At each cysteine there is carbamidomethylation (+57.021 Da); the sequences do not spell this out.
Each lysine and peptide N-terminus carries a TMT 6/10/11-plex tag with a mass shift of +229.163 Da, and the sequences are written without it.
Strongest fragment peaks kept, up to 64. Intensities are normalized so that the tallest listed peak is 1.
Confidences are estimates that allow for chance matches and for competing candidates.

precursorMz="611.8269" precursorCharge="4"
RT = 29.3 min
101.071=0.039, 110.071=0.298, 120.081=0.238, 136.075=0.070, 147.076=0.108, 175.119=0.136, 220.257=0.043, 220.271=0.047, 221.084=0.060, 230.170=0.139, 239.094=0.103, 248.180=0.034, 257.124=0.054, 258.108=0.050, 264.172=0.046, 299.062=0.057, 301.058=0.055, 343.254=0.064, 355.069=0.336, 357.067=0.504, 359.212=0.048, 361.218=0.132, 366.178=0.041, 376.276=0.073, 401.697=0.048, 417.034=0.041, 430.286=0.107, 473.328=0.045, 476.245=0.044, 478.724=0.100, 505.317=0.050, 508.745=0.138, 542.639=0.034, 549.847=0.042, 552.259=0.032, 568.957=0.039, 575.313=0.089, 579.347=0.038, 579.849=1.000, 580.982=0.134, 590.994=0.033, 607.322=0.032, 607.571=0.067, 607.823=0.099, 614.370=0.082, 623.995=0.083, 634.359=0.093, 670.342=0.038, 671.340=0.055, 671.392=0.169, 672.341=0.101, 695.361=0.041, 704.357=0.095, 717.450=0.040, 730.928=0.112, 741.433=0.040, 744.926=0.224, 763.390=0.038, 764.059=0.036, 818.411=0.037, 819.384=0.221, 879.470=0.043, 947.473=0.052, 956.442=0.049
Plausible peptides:
1. SIPVDKENFHDEVDSVR, 0.99
Elemental formula: C101[13C]8H172N26[15N]2O35; Monoisotopic mass: 2443.2749 Da; Error: +1.5 ppm; Backbone bonds with an ion: 12 of 16; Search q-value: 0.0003; Neutral mass: 2443.278 Da; Specificity: one end was not made by the enzyme; Stretches of unproven order: S1-I2, P3-D5, S15-V16
Marked peaks: 175.119 is y1, 361.218 is y3, 476.245 is y4, 575.313 is y5, 704.357 is y6, 819.384 is y7, 956.442 is y8, 478.724 is y8(2+), 552.259 is y9(2+), 672.341 is y15(3+), 430.286 is b2, 741.433 is b5, 549.847 is b6(2+), 614.370 is b7(2+), 671.392 is b8(2+), 744.926 is b9(2+), 542.639 is b10(3+), 580.982 is b11(3+), 623.995 is b12(3+), 695.361 is b14(3+), 607.322 is precursor-H2O(4+), 607.571 is precursor-NH3(4+), 110.071 is immonium H, 120.081 is immonium F, 230.170 is whole tag, 607.823 is precursor-NH3(4+) 13C

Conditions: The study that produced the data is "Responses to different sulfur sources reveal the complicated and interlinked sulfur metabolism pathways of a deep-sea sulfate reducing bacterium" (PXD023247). The biological source of the sample is Oceanidesulfovibrio marinus. The sample: run type: fraction series; strain: CS1; material: cells. Proteolytic enzyme: trypsin. Mass spectrometer Q Exactive Plus, fragmentation HCD.